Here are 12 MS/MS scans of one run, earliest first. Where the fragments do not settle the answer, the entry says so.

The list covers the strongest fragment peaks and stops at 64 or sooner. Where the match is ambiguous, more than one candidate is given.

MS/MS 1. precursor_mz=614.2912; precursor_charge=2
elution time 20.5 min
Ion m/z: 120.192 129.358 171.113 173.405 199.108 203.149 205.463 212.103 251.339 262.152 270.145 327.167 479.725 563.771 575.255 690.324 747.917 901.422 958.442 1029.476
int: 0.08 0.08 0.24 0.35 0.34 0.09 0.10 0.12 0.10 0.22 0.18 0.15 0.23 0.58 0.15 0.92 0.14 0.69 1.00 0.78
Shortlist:
1) TPAGPNPW[+15.9949]ESR 60%
2) TPAGPNP[+15.9949]WESR 10%
Neutral mass: 1226.568 Da
What each peak is for the leading candidate:
a2: 171.113
b2: 199.108
int. PN: 212.103
y2: 262.152
b3: 270.145
b4: 327.167
y8(2+): 479.725
y10(2+): 563.771
y4-H2O: 575.255
y5: 690.324
y7: 901.422
y8: 958.442
y9: 1029.476

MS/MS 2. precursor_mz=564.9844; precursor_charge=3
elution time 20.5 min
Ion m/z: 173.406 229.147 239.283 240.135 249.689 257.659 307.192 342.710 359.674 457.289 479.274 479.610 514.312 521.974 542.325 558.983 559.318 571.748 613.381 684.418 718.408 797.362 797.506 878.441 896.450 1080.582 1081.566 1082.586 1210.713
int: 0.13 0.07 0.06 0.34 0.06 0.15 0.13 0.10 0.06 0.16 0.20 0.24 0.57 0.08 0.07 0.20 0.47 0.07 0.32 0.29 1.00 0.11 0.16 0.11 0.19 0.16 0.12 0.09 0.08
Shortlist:
1) EKPQQGQ[+0.9840]VLAVGPGKR 35%
2) EKPQQ[+0.9840]GQVLAVGPGKR 30%
3) EKPQ[+0.9840]QGQVLAVGPGKR 25%
Neutral mass: 1691.931 Da
What each peak is for the leading candidate:
y4(2+): 229.147
b2-H2O: 240.135
y5(2+): 257.659
y6(2+): 307.192
y7(2+): 342.710
y4: 457.289
y14(3+): 479.274
y14(3+) 13C: 479.610
y5: 514.312
y15(3+): 521.974
precursor-H2O(3+): 558.983
y6: 613.381
y7: 684.418
y14(2+): 718.408
y8: 797.506
b8-H2O: 878.441
b8: 896.450
b10: 1080.582

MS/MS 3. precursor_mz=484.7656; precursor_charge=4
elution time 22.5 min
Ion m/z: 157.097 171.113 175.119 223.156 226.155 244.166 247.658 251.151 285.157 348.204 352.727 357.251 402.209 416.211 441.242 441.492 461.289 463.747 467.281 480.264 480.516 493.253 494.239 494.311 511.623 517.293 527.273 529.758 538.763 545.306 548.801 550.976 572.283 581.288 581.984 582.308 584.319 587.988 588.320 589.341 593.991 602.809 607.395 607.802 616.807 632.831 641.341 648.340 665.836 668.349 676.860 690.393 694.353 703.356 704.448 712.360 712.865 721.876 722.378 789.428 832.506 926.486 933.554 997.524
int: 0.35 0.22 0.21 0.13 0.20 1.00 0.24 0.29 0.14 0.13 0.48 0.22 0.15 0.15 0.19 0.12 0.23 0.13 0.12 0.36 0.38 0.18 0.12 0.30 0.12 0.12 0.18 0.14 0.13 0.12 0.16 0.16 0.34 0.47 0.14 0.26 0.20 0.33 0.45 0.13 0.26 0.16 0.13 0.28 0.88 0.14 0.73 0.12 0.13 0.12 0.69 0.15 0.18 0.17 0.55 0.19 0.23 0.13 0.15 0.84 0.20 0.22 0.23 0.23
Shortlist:
1) GVQ[+0.9840]THGIHTATGAPIHIPK 75%
Neutral mass: 1935.033 Da
What each peak is:
b2: 157.097
int. GI: 171.113
int. IH-CO: 223.156
y2-H2O: 226.155
y2: 244.166
y4(2+): 247.658
int. IH: 251.151
int. PIH: 348.204
y6(2+): 352.727
y3: 357.251
b8(2+): 416.211
int. PIHI: 461.289
y9(2+): 467.281
precursor-H2O(4+): 480.264
precursor-NH3(4+): 480.516
b10-H2O(2+): 493.253
y4: 494.311
y15(3+): 517.293
b16(3+): 527.273
y16(3+): 550.976
b12-H2O(2+): 572.283
b12(2+): 581.288
y17(3+): 593.991
y5: 607.395
b13-H2O(2+): 607.802
b13(2+): 616.807
b7: 694.353
y6: 704.448
b15-H2O(2+): 712.865
b15(2+): 721.876
b15(2+) 13C: 722.378
y8: 832.506
y9: 933.554

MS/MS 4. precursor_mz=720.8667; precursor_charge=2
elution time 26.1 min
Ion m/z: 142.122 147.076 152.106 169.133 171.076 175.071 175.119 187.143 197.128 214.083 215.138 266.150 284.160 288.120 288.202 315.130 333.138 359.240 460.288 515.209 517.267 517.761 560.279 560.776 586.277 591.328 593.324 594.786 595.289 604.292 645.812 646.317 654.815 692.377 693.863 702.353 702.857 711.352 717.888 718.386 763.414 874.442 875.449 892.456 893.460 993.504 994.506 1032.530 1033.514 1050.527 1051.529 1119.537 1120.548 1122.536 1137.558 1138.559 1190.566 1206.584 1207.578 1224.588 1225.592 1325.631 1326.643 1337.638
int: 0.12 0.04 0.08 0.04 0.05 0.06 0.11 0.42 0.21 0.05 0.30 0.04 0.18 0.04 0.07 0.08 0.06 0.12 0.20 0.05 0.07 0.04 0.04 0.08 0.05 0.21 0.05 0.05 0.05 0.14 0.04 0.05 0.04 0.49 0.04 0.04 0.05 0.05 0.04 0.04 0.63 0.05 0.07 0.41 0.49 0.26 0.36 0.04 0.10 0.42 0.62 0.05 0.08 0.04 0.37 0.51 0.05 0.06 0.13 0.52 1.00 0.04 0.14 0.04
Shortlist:
1) LTSSGTEATMTALR isolated at M+2 99%
Modifications: none; Molecular formula: C58H103N17O23S; Intensity explained: 85%; Bond coverage: 13 of 13; Neutral mass: 1439.719 Da (M+2 peak)
What each peak is:
int. SS-CO: 147.076
int. SS: 175.071
y1: 175.119
a2: 187.143
b2-H2O: 197.128
b2: 215.138
b3-H2O: 284.160
int. GTE: 288.120
y2: 288.202
int. TSSG: 333.138
y3: 359.240
y4: 460.288
y11-H2O(2+): 560.279
y11-H2O(2+) 13C: 560.776
y5: 591.328
y13-NH3(2+): 654.815
y6: 692.377
precursor-NH3(2+): 711.352
y7: 763.414
y8-H2O: 874.442
y8-H2O 13C: 875.449
y8: 892.456
y8 13C: 893.460
y9: 993.504
y9 13C: 994.506
y10: 1050.527
y10 13C: 1051.529
y11-H2O: 1119.537
y11-H2O 13C: 1120.548
y11: 1137.558
y11 13C: 1138.559
y12-H2O: 1206.584
y12-H2O 13C: 1207.578
y12: 1224.588
y12 13C: 1225.592
y13: 1325.631
y13 13C: 1326.643

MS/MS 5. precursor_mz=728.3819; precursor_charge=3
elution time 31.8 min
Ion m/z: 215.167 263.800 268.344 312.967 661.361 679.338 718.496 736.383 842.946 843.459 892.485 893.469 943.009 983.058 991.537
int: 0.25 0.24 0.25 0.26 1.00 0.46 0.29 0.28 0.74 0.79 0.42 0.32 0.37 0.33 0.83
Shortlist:
1) SNPTVTILSQHQATN[+0.9840]GTLTAK 55%
2) SNPTVTILSQHQ[+0.9840]ATNGTLTAK 15%
3) SNPTVTILSQ[+0.9840]HQATNGTLTAK 10%
Neutral mass: 2182.124 Da
What each peak is for the leading candidate:
y19(3+): 661.361
y13(2+): 679.338
y16(2+): 842.946
y17(2+): 892.485
y18(2+): 943.009
y19(2+): 991.537

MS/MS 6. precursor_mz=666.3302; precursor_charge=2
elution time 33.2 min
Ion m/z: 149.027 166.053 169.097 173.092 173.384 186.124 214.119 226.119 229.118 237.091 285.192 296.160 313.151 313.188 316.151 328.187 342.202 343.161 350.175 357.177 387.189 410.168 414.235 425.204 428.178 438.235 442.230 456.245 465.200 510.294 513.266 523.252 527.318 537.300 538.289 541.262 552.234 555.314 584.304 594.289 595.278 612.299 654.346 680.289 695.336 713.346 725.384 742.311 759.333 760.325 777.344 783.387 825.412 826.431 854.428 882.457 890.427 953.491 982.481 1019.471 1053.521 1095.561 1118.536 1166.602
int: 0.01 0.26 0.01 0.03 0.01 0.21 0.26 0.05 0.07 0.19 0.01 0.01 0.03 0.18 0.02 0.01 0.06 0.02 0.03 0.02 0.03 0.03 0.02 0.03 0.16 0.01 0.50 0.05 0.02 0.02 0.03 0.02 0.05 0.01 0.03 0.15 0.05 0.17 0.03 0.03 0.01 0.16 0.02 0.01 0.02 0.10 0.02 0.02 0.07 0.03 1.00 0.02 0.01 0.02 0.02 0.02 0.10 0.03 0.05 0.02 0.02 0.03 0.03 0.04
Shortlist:
1) AAAIDIC[+57.0215]WAGAGR 30%
Neutral mass: 1330.646 Da
What each peak is:
a3: 186.124
b3: 214.119
int. ID: 229.118
int. IDI: 342.202
a5: 414.235
b5: 442.230
a6: 527.318
b6-H2O: 537.300
b6: 555.314
y7-NH3: 760.325
y7: 777.344
y8: 890.427
y10: 1118.536

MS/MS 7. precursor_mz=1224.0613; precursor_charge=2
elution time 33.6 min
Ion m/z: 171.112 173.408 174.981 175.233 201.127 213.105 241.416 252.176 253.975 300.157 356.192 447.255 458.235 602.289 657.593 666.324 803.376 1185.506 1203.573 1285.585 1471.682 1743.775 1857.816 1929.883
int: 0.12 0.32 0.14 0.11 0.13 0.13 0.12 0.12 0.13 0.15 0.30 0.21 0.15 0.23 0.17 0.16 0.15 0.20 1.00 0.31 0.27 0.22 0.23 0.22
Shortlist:
1) NLQYANGNTSVTQEMDAYASAAK 90%
Modifications: none; Molecular formula: C102H159N29O39S; Precursor error: +0.4 ppm; Intensity explained: 31%; Bond coverage: 6 of 22; Neutral mass: 2446.108 Da
What each peak is:
y2-NH3: 201.127
b3: 356.192
y5: 447.255
y12: 1285.585
y14: 1471.682
y17: 1743.775
y18: 1857.816

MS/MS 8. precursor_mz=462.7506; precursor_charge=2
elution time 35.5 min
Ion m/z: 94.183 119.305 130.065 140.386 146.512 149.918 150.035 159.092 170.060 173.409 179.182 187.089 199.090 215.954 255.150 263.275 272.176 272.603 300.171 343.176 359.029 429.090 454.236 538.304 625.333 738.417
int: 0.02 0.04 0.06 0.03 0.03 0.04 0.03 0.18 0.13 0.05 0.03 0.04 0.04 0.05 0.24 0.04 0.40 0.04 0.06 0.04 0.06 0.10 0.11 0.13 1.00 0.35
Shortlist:
1) WLSLSYR 90%
Modifications: none; Molecular formula: C44H65N11O11; Precursor error: +0.2 ppm; Intensity explained: 66%; Bond coverage: 3 of 6; Neutral mass: 923.487 Da
What each peak is:
imm(W): 159.092
a2: 272.176
b2: 300.171
precursor-NH3(2+): 454.236
y4: 538.304
y5: 625.333
y6: 738.417

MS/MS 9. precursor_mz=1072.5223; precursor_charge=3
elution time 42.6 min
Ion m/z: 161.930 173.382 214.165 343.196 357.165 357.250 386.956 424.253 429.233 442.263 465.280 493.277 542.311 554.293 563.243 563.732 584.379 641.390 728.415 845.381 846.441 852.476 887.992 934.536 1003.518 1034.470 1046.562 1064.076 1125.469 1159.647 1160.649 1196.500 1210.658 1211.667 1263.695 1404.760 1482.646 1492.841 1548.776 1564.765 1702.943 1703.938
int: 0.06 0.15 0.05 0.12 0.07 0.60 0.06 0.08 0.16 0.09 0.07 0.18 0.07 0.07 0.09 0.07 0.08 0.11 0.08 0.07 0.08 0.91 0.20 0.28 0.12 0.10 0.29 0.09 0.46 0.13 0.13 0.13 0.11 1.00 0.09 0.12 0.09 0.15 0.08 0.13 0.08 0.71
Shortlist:
1) LVSEVLSSN[+0.9840]GSTSMASVC[+57.0215]GSTLSLM[+15.9949]DAGVPIK isolated at M+1 90%
Modifications: deamidation on N9, carbamidomethylation on C18 and oxidation on M25; Molecular formula: C133H228N34O51S3; Intensity explained: 24%; Bond coverage: 10 of 31; Neutral mass: 3214.545 Da (M+1 peak)
What each peak is:
y3: 357.250
b4: 429.233
y6: 584.379
b6: 641.390
b7: 728.415
y8: 846.441
y10: 1046.562
y11: 1159.647
y11 13C: 1160.649
y14: 1404.760
y15: 1564.765

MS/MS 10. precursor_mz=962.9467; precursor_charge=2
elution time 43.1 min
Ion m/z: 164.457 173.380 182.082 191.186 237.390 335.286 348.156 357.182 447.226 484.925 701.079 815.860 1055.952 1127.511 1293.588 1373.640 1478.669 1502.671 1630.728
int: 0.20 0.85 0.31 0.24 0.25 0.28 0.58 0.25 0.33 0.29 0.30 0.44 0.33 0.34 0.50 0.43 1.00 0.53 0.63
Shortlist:
1) EAFVGQWFDHGVEAGLY 90%
Modifications: none; Molecular formula: C91H121N21O26; Precursor error: -0.2 ppm; Intensity explained: 59%; Bond coverage: 7 of 16; Neutral mass: 1923.879 Da
What each peak is:
y1: 182.082
b3: 348.156
b4: 447.226
b15(2+): 815.860
y11: 1293.588
b12: 1373.640
y13: 1478.669
b13: 1502.671
b15: 1630.728

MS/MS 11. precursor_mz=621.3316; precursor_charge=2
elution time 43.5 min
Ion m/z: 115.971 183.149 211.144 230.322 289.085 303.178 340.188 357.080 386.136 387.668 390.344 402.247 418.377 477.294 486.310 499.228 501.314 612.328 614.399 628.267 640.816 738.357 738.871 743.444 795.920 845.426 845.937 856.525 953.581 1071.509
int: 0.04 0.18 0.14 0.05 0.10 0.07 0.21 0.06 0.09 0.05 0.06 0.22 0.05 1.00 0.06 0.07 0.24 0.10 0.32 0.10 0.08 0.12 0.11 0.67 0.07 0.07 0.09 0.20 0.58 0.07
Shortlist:
1) [+27.9949]-MEPIELVVQR 90%
Modifications: formylation on the N-terminus; Molecular formula: C54H92N14O17S; Precursor error: +0.1 ppm; Intensity explained: 81%; Bond coverage: 7 of 9; Neutral mass: 1240.649 Da
What each peak is:
int. PI-CO: 183.149
int. PI: 211.144
b2: 289.085
y2: 303.178
int. EPI: 340.188
b3: 386.136
y3: 402.247
y8(2+): 477.294
b4: 499.228
y4: 501.314
precursor-H2O(2+): 612.328
y5: 614.399
b5: 628.267
y6: 743.444
y7: 856.525
y8: 953.581

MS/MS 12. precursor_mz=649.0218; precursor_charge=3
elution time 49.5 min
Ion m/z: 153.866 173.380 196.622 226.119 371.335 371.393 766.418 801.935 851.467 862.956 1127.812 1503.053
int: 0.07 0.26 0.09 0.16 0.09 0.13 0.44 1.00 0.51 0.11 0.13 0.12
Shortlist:
1) GSVVASW[+31.9898]LLDLAADALRR 30%
Neutral mass: 1944.044 Da
What each peak is:
b3-H2O: 226.119
y13(2+): 766.418
y14(2+): 801.935
y15(2+): 851.467

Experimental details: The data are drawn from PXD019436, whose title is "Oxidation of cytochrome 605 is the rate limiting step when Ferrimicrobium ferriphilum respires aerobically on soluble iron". The sample was prepared from Ferrimicrobium acidiphilum DSM 19497. Experimental condition: strain: DSM 19497; material: cells. Proteins were cut into peptides with trypsin. The fragmentation method was HCD, and the measurements were made on Orbitrap Fusion.